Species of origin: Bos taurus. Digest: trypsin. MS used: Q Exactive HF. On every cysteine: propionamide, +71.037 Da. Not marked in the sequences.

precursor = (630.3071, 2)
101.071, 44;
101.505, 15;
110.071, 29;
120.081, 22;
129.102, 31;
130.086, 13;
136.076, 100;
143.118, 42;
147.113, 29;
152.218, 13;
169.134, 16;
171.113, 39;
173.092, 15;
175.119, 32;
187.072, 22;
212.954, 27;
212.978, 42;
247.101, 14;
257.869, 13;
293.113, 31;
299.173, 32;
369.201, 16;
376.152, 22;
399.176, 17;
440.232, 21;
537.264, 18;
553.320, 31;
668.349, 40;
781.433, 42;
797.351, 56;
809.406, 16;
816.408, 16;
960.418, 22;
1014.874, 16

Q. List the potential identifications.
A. GEYEIDIAGHR - confident, 99%

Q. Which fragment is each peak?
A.
imm H: 110.07
imm Y: 136.08
y1: 175.12
b2: 187.07
y3: 369.20
y4: 440.23
y5: 553.32
y6: 668.35
y7: 781.43

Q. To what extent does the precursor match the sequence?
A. By calculation the m/z is 630.3044, which means an error of +4.3 ppm.

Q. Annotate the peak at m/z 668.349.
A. m/z: 668.349 | Ion: y6 | Description: the last 6 residues (DIAGHR), charge 1+